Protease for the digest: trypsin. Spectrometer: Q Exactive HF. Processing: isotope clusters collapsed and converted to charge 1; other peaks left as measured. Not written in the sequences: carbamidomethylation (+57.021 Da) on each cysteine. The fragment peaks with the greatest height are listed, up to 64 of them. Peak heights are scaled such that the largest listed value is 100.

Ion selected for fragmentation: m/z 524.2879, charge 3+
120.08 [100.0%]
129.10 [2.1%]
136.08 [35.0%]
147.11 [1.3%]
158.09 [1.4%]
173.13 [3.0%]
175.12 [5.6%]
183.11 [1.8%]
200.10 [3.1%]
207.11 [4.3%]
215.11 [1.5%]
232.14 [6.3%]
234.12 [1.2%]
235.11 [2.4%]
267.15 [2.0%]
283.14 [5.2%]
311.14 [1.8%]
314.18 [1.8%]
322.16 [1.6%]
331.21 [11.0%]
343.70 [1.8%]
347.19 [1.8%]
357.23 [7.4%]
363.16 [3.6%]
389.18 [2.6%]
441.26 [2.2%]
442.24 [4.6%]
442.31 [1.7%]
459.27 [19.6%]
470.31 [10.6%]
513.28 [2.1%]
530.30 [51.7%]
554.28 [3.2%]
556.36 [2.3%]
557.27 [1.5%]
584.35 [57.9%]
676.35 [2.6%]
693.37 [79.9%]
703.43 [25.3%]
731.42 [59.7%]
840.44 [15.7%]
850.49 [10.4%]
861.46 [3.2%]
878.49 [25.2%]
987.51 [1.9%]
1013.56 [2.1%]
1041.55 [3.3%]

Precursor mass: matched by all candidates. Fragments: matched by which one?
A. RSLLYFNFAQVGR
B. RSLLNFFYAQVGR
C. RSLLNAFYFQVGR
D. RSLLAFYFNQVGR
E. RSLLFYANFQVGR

Candidate B. Counting the matched b and y ions gives 8 for A, 15 for B, 8 for C, 6 for D and 6 for E.

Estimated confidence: 99%
Matched peaks: 175.12 (y1) | 232.14 (y2) | 331.21 (y3) | 459.27 (y4) | 530.30 (y5) | 693.37 (y6) | 347.19 (y6(2+)) | 840.44 (y7) | 987.51 (y8) | 357.23 (b3) | 470.31 (b4) | 584.35 (b5) | 731.42 (b6) | 878.49 (b7) | 1041.55 (b8) | 158.09 (y1-NH3) | 215.11 (y2-NH3) | 314.18 (y3-NH3) | 441.26 (y4-H2O) | 442.24 (y4-NH3) | 513.28 (y5-NH3) | 676.35 (y6-NH3) | 861.46 (b7-NH3) | 442.31 (a4) | 556.36 (a5) | 703.43 (a6) | 850.49 (a7) | 1013.56 (a8) | 200.10 (internal-AQ) | 207.11 (internal-YA-CO) | 235.11 (internal-YA) | 283.14 (internal-FY-CO) | 311.14 (internal-FY) | 363.16 (internal-YAQ) | 120.08 (Imm-F) | 136.08 (Imm-Y)